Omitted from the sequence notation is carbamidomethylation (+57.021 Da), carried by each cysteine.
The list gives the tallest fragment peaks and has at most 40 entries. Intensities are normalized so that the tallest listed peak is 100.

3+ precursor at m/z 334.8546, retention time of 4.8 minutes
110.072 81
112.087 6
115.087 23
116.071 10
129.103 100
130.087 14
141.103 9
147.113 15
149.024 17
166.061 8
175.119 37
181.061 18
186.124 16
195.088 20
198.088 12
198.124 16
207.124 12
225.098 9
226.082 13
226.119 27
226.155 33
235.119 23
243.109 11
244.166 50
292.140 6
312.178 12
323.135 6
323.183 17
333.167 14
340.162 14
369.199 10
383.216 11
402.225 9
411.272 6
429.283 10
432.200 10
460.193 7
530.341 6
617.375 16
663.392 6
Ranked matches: {"PQNPHGKPK": "99%"}
Molecular formula: C44H71N15O12 | Monoisotopic mass: 1001.5407 Da | Error: +1.3 ppm | Intensity explained: 54% | Bonds covered: 5 of 8 | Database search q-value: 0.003 | Protein: Nucleolin (Ncl, P09405) | Protein positions: 516-524 | Taxon: Mus musculus | Measured neutral mass: 1001.542 Da | Stretches of unproven order: P1-Q2, P4-H5, G6-K7
Ion assignments:
- 129.103: y1-H2O
- 110.072: Imm-H
- 244.166: y2
- 226.155: y2-H2O
- 226.119: b2
- 323.183: internal HGK
- 198.124: a2
- 147.113: y1
- 130.087: y1-NH3
- 340.162: b3
- 429.283: y4
- 663.392: y6
- 411.272: y4-H2O
- 323.135: b3-NH3
- 292.140: internal PHG

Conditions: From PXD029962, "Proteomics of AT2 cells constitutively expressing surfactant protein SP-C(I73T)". Derived from Mus musculus. AT2 cells isolated, proteins extracted by MPLEx, reduced, alkylated, trypsin digested, C18 desalted; nanoLC (70 cm C18) on Q Exactive HF-X, data-dependent HCD, label-free. The sample: strain: C57BL/6J; material: isolated lung alveolar type 2 cells; genotype: Sftpc I73T knock-in with Emc3 deletion in AT2 cells (I73T/CreERT;Emc3 flox/flox). Protein digestion was performed with trypsin. Precursors were fragmented using HCD.